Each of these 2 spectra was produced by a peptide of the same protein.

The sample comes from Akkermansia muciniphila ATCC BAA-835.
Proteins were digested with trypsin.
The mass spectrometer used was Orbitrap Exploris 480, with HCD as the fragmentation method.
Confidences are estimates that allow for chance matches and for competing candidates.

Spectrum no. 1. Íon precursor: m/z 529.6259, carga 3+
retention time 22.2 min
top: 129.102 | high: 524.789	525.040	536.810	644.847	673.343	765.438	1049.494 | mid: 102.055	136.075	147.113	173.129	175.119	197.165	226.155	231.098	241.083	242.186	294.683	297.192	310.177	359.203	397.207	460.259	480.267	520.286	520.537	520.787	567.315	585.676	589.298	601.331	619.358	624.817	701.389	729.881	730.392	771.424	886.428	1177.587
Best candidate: KLPAKYDGFAVSYK
Chance of being right: 99%
Ion assignments: y(1)-H2O (129.102); immonium Y (136.075); y(1) (147.113); b(2) (242.186); int(PAK) (297.192); y(2) (310.177); y(3) (397.207); int(PAKY) (460.259); y(5) (567.315); y(10)^2 (589.298); y(11)^2 (624.817); y(12)^2 (673.343); y(13)^2 (729.881); y(8) (886.428); y(9) (1049.494); y(10) (1177.587)

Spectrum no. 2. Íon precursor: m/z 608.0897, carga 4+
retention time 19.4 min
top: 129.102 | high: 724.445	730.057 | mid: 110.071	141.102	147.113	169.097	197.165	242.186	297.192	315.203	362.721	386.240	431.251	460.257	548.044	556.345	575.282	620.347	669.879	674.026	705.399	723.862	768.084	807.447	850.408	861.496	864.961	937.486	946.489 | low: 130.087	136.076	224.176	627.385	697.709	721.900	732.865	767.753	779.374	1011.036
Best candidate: KLPAKYDGFAVSYKHPAAVAPAK
Chance of being right: 99%
Ion assignments: immonium H (110.071); y(1)-H2O (129.102); y(1)-NH3 (130.087); immonium Y (136.076); int(PA-CO) (141.102); y(1) (147.113); int(PA) (169.097); b(2)-H2O (224.176); b(2) (242.186); y(3)-H2O (297.192); y(3) (315.203); y(8)^2 (362.721); y(4) (386.240); y(9)^2 (431.251); int(PAKY) (460.257); y(6) (556.345); int(PAKYD) (575.282); y(12)^2 (620.347); y(7) (627.385); y(13)^2 (669.879); y(19)^3 (674.026); y(20)^3 (697.709); y(14)^2 (705.399); y(21)^3 (730.057); y(22)^3 (767.753); y(22)^3+i (768.084); y(16)^2 (807.447); y(9) (861.496); y(17)^2 (864.961); y(18)^2 (946.489)

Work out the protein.
Tetratricopeptide repeat protein (Amuc_0543, B2UP11).

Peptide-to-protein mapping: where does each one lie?
KLPAKYDGFAVSYK (305-318), KLPAKYDGFAVSYKHPAAVAPAK (305-327).

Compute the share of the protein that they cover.
23 of 340 amino acid residues (7%).